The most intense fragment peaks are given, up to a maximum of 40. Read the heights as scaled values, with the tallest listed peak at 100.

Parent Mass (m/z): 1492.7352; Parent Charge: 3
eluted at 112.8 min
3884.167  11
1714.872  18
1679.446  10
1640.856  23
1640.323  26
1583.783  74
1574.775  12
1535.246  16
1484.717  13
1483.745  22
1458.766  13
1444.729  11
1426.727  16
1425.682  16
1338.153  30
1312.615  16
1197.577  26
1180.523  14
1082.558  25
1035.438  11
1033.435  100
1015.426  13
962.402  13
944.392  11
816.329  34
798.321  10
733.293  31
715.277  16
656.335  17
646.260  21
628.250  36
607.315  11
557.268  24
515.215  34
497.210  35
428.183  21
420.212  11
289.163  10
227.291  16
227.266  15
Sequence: LWESM[Oxidation]STQAFLPSPPLPSDMLTYTELVLDDQGQLVHMNR
Reliability: highly likely, 85%
Other possibilities: other [less likely, 15%]
Calculated mass: 4475.1487 Da; Precursor mass error: +7.8 ppm; Cleavages seen: 12 of 38; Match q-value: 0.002; Protein: Acetyl-CoA carboxylase 1 (ACACA, Q13085)
Fragment ions:
3884.167  11 n/a
1714.872  18 n/a
1679.446  10 n/a
1640.856  23 n/a
1640.323  26 y(29)++
1583.783  74 y(28)++
1574.775  12 y(28)-H2O++
1535.246  16 y(27)++
1484.717  13 n/a
1483.745  22 n/a
1458.766  13 n/a
1444.729  11 n/a
1426.727  16 n/a
1425.682  16 y(12)
1338.153  30 y(23)++
1312.615  16 y(11)
1197.577  26 y(10)
1180.523  14 b(10)-NH3
1082.558  25 y(9)
1035.438  11 n/a
1033.435  100 b(9)-NH3
1015.426  13 n/a
962.402  13 b(8)-NH3
944.392  11 n/a
816.329  34 n/a
798.321  10 n/a
733.293  31 n/a
715.277  16 n/a
656.335  17 y(5)
646.260  21 n/a
628.250  36 n/a
607.315  11 int. PPLPSD
557.268  24 y(4)
515.215  34 n/a
497.210  35 n/a
428.183  21 n/a
420.212  11 y(3)
289.163  10 y(2)
227.291  16 n/a
227.266  15 n/a

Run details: The origin of the sample is Homo sapiens. Recorded for this sample: material: RNA pull-down eluate; treatment: bait: biotinylated antisense HILPS RNA (control). The digesting enzyme was trypsin. Recorded with HCD fragmentation (instrument: Q Exactive).